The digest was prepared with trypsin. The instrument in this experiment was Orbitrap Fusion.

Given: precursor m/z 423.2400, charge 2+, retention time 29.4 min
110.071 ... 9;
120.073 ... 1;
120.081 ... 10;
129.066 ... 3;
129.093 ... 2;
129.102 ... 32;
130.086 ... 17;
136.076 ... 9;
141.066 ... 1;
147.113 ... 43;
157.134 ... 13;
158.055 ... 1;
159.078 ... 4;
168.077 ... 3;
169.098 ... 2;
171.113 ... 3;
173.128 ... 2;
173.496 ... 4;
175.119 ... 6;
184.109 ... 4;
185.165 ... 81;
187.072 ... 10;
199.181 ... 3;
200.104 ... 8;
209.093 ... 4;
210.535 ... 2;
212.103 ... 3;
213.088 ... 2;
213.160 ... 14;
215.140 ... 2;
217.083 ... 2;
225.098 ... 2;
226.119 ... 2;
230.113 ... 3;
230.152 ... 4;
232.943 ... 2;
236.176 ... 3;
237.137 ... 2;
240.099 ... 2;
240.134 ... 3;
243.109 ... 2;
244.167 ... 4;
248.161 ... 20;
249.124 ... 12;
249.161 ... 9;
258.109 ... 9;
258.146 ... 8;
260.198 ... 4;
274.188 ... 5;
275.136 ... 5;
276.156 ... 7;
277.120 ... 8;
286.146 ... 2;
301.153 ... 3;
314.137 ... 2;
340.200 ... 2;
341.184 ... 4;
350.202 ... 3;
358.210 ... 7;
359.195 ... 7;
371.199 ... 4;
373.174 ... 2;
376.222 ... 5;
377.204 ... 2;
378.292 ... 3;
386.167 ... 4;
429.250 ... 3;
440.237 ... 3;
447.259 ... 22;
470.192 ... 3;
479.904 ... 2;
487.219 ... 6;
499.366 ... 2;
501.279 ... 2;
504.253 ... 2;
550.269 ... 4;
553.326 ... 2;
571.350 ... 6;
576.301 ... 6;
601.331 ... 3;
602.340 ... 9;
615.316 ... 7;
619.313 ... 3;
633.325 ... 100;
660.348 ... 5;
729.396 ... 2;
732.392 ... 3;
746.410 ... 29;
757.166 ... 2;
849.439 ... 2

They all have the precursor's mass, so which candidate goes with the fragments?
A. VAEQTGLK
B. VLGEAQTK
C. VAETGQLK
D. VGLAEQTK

B, that is, VLGEAQTK. The b and y ions that match come to 4 for A, 8 for B, 4 for C and 5 for D.

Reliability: 99%
What each peak is:
129.102,y1-H2O
130.086,y1-NH3
147.113,y1
159.078,int(GE-CO)
171.113,int(LG)
185.165,a2
187.072,int(GE)
200.104,int(AQ)
212.103,int(QT-H2O)
213.160,b2
230.113,int(QT)
230.152,y2-H2O
240.099,int(GEA-H2O)
248.161,y2
258.109,int(GEA)
301.153,int(AQT)
358.210,y3-H2O
359.195,y3-NH3
376.222,y3
386.167,int(GEAQ)
429.250,y4-H2O
447.259,y4
576.301,y5
615.316,y6-H2O
633.325,y6
746.410,y7